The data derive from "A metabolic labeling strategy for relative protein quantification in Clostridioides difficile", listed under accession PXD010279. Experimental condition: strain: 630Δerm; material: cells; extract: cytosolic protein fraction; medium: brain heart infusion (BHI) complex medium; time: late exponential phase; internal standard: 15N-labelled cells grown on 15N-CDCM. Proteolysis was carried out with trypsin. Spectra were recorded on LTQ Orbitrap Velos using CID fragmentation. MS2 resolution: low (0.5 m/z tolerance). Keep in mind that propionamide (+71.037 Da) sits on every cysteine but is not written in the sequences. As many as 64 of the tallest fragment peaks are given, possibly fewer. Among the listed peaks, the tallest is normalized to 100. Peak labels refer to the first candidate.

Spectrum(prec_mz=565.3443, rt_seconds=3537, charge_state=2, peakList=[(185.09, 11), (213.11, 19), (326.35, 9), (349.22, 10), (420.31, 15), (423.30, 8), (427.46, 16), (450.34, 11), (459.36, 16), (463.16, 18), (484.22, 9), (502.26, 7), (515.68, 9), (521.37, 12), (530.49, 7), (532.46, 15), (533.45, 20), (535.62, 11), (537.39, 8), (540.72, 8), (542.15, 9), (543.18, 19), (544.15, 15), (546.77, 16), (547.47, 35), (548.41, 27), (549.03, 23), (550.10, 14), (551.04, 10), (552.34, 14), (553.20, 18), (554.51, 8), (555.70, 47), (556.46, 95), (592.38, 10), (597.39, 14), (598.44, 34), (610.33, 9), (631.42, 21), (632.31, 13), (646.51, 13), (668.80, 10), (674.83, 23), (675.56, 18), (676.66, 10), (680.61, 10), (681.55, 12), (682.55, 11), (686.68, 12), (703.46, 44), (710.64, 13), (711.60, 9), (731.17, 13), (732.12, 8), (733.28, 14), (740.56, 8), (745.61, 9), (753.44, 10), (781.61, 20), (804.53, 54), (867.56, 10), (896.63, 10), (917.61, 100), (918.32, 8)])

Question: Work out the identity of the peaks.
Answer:
- y3 +DSK, 349.22
- y4 +A, 420.31
- y5 +L, 533.45
- y6 +I, 646.51
- y7 +G, 703.46
- y8 +T, 804.53
- y9 +L, 917.61
- y9 2+, 459.36
- b2 +VL, 213.11
- b3 +L, 326.35
- b4 +T, 427.46
- b6 +GI, 597.39
- b7 +L, 710.64
- b8 +A, 781.61
- b9 +D, 896.63
- parent-H2O 2+, 556.46

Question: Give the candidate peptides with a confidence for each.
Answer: {"VLLTGILADSK": 0.99}

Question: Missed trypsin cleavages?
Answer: Missed sites: 0.

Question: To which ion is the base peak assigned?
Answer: The ion y9 gives the peak at m/z 917.61; it corresponds to the last 9 residues (LTGILADSK), charge 1+.

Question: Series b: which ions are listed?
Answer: b2, b3, b4, b6, b7, b8 and b9.